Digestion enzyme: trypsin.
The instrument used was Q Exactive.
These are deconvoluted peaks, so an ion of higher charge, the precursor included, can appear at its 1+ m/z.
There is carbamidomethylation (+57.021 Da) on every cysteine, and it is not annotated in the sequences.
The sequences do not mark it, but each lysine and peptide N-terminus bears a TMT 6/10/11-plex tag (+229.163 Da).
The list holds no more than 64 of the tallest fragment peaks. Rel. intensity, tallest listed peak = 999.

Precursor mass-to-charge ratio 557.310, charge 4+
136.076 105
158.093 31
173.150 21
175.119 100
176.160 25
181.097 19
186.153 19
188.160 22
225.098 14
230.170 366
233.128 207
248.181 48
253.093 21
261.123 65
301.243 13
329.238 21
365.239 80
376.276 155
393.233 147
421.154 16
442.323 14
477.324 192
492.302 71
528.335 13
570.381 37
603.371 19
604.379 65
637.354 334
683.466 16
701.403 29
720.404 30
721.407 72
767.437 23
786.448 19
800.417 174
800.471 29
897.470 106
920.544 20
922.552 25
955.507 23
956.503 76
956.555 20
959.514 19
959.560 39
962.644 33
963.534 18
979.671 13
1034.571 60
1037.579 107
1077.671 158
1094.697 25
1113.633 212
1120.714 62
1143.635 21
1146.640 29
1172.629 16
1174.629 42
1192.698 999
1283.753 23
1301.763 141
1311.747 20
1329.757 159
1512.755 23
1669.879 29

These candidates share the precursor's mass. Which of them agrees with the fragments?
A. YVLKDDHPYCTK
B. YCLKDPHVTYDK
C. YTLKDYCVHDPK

Pick A, YVLKDDHPYCTK. Match counts for b and y ions: 11 for A, 2 for B and 2 for C.

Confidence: confident
Ion assignments:
1192.70,b6
230.17,whole tag
637.35,y3
233.13,int. PY-CO
477.32,y2
800.42,y4
1329.76,b7
1077.67,b5
376.28,y1
393.23,b1
1301.76,a7
897.47,y5
136.08,immonium Y
365.24,a1
492.30,b2
261.12,int. PY
962.64,b4
701.40,int. LKDD
253.09,int. DH
1311.75,b7-H2O
421.15,int. PYC
225.10,int. DH-CO